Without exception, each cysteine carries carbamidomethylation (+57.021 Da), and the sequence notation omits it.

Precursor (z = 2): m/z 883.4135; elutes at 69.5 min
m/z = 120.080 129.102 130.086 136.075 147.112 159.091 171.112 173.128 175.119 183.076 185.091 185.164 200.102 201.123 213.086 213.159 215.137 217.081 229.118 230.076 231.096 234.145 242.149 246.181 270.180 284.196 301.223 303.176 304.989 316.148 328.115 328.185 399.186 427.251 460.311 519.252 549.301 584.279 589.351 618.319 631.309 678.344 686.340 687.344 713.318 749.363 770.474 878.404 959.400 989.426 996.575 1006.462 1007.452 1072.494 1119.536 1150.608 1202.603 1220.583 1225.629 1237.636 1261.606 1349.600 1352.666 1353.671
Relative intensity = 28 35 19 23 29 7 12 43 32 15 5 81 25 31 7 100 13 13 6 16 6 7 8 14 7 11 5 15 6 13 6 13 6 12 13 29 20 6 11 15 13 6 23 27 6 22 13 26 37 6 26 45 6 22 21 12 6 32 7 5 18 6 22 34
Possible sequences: {"SLDTETLQEMVSEQR": 0.99}
Elemental formula: C71H120N20O30S | Calculated mass: 1764.8200 Da | Bonds covered: 11 of 14 | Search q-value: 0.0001 | Taxon: Mus musculus | Neutral mass: 1764.812 Da
What each peak is:
mz,ion
175.119,y1
303.176,y2
519.252,y4
618.319,y5
749.363,y6
878.404,y7
1006.462,y8
1119.536,y9
1220.583,y10
201.123,b2
316.148,b3
989.426,y8-17
1202.603,y10-18
399.186,b4-18
173.128,a2

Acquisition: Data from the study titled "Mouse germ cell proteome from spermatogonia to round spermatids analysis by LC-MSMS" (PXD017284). The sample analysed here came from Mus musculus. Recorded for this sample: material: male germ cells; fraction: fraction 1. The proteins had been digested by trypsin. The fragmentation method was HCD, and the measurements were made on Q Exactive HF.